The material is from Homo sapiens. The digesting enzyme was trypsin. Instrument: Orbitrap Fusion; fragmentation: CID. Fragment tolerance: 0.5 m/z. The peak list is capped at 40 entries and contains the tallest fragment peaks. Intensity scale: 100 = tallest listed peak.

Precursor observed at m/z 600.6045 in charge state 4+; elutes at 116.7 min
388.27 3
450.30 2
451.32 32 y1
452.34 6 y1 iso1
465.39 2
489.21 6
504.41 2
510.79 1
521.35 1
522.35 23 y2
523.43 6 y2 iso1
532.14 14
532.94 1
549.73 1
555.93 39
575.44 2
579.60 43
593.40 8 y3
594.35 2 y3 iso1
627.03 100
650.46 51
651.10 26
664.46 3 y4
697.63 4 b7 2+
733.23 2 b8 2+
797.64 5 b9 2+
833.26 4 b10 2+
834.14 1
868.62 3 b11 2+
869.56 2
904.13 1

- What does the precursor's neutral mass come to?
  That works out to 2398.389 Da: (m/z − 1.00728) × 4.

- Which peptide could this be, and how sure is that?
  [+304.2071]-IK[+304.2071]VAEDEAEAAAAAK[+304.2071] (confidence 99%)

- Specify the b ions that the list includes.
  b7, b8, b9, b10 and b11.

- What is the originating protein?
  Amino acid transporter heavy chain SLC3A2 (SLC3A2, P08195), residues 146 to 160.